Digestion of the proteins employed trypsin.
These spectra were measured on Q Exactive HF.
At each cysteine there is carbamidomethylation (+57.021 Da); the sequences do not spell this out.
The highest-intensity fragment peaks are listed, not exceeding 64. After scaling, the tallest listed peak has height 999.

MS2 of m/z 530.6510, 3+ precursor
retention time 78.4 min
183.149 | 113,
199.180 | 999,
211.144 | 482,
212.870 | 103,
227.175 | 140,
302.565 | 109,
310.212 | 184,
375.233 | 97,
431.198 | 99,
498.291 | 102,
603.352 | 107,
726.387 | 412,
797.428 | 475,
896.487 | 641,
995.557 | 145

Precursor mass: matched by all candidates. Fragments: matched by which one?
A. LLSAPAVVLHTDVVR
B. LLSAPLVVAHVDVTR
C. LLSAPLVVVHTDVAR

Candidate B: LLSAPLVVAHVDVTR.

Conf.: 99%
Explained peaks:
a2: 199.180
y8: 896.487
PL internal: 211.144
y7: 797.428
y6: 726.387
PLV internal: 310.212
y9: 995.557
b2: 227.175
PL-CO internal: 183.149
y11++: 603.352
y9++: 498.291
y3: 375.233